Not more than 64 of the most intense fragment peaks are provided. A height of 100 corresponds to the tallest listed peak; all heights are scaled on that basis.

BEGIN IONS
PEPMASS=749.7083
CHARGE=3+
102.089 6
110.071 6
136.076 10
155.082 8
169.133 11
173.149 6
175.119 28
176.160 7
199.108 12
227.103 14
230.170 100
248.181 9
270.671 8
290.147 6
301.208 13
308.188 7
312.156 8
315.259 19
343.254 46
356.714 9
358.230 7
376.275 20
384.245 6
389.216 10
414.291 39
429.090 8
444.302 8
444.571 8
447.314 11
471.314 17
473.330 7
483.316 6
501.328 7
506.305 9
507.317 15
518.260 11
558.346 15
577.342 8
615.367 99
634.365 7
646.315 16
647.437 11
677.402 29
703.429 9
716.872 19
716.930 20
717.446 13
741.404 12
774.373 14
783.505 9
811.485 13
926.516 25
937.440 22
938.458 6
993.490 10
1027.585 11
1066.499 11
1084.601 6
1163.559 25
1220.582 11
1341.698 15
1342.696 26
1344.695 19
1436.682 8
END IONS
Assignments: y1 +R (175.119) | y2 +D (290.147) | y3 +V (389.216) | y4 +E (518.260) | y5 +Q (646.315) | y6 +Q (774.373) | y7 +Y (937.440) | b1 +[TMT6plex]-L (343.254) | b2 +A (414.291) | b3 +S (501.328) | b4 +G (558.346) | b5 +G (615.367) | b7 +PV (811.485) | b8 +D (926.516) | b10 +TG (1084.601) | b3-H2O (483.316) | a1 (315.259) | a3 (473.330) | internal GP (155.082) | internal PE-CO (199.108) | internal PE (227.103) | internal PVD (312.156) | imm. Y (136.076) | intact tag (230.170)
Best match: [TMT6plex]-LASGGPVDTGPEYQQEVDR (99%)
Modified residues: a TMT 6/10/11-plex tag on the N-terminus
Molecular formula: C93[13C]4H152N25[15N]O35
Calculated monoisotopic mass: 2246.1018 Da
Share of listed intensity explained: 54%
Cleavages seen: 15 of 18
Protein's organism: Rattus norvegicus
Observed mass: 2246.103 Da

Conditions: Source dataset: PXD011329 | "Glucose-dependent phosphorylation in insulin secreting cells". The specimen is from Rattus norvegicus. Recorded for this sample: strain: INS-1E; material: cell lysate; medium: Krebs-Ringer bicarbonate HEPES buffer; multiplexed conditions: high glucose 16.7 mM and low glucose 2.5 mM at 5, 30 and 60 min. Proteins were proteolysed with trypsin. MS instrument: LTQ Orbitrap Elite.